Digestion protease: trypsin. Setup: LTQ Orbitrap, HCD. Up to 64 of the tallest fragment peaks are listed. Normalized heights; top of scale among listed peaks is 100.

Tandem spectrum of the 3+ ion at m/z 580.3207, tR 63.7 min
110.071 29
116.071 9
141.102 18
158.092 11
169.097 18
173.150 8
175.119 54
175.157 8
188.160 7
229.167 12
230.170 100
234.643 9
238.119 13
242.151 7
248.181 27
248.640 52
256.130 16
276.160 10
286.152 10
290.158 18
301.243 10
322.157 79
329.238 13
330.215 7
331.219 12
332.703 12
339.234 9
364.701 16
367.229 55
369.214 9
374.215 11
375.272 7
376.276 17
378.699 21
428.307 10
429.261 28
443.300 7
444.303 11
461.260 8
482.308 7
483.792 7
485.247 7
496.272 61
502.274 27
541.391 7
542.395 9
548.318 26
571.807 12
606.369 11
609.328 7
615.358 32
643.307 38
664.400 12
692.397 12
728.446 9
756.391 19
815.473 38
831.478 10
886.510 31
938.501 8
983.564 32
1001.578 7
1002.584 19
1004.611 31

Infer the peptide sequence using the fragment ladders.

A precursor at m/z 580.3207 with charge 3+ means a neutral mass of 1737.940 Da.

y series | from C-terminus | start H2O + H+ (19.018):
y1 175.119: +156.101 = R
y3 374.215: +199.096 = a gap that could be A + Q
y4 502.274: +128.059 = Q
y5 615.358: +113.084 = L/I
y6 728.446: +113.088 = L/I
y7 815.473: +87.027 = S
y8 886.510: +71.037 = A
y9 983.564: +97.054 = P
Beyond the last y ion, up to the whole peptide (MH+): 755.38 = an unread stretch

Take a proton (1.007) as the start and read the b series from the N-terminus:
b1 367.229: +366.222 = H with the terminal +229.16
b2 496.272: +129.043 = E
b3 643.307: +147.035 = M(+15.99)
b4 756.391: +113.084 = L/I

The steps fix [+229.1629]-HEM[+15.9949]LPASLLQ<gap 199.096>R, where a mass stands for residues that they leave open. Read L as L or I.

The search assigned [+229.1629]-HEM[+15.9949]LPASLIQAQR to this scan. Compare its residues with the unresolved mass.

Gap 199.096 -> AQ (199.096)
Total: 1737.940 Da calculated, 1737.940 Da from the precursor.

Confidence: 0.99
Interpreted peaks:
110.071 Imm-H
141.102 int PA-CO
158.092 y(1)-NH3
169.097 int PA
175.119 y(1)
230.170 whole tag
238.119 int PAS-H2O
242.151 int IQ
248.640 b(2)++
256.130 int PAS
286.152 y(2)-NH3
322.157 b(3)++
339.234 a(1)
367.229 b(1)
369.214 int LPAS
374.215 y(3)
378.699 b(4)++
485.247 y(4)-NH3
496.272 b(2)
502.274 y(4)
615.358 y(5)
643.307 b(3)
692.397 b(4)-CH4SO
728.446 y(6)
756.391 b(4)
815.473 y(7)
886.510 y(8)
983.564 y(9)